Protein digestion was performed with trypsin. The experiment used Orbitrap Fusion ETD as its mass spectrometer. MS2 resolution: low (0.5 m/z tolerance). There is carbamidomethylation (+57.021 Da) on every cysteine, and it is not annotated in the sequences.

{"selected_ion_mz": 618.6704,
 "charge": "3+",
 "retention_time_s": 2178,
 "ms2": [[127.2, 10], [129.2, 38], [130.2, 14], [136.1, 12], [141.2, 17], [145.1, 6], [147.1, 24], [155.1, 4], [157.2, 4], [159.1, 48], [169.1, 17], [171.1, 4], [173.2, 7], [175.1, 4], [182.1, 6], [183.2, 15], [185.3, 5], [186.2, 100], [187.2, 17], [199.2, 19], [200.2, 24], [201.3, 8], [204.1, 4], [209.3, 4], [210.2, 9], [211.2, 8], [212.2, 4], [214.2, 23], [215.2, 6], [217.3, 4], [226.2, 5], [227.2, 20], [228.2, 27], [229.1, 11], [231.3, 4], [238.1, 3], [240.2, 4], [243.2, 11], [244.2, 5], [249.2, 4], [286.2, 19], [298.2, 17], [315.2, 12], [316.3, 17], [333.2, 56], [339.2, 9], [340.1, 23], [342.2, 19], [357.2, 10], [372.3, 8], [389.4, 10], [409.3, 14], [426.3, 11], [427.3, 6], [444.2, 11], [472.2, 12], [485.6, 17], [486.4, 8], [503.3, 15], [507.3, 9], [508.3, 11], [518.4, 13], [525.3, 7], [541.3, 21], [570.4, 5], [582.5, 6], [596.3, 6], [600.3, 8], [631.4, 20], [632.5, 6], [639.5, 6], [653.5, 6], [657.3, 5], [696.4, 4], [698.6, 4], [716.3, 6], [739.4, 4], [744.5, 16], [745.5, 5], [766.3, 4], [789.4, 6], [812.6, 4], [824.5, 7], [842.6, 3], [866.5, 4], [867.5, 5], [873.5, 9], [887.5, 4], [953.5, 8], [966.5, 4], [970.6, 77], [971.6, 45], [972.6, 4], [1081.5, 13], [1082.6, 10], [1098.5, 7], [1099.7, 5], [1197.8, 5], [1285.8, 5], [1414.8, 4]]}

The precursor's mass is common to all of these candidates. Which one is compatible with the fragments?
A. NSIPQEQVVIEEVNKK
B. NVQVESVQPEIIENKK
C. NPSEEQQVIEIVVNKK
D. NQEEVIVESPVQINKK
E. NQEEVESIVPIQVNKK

B, NVQVESVQPEIIENKK.

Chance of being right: 0.99
Peak assignments: 129.2 y(1)-H2O | 147.1 y(1) | 186.2 a(2) | 214.2 b(2) | 316.3 y(5)²⁺ | 342.2 b(3) | 389.4 y(3) | 472.2 y(12)³⁺ | 518.4 y(4) | 570.4 b(5) | 631.4 y(5) | 632.5 y(5) M+1 | 657.3 b(6) | 739.4 b(7)-NH3 | 744.5 y(6) | 745.5 y(6) M+1 | 873.5 y(7) | 970.6 y(8) | 971.6 y(8) M+1 | 1098.5 y(9) | 1099.7 y(9) M+1 | 1197.8 y(10)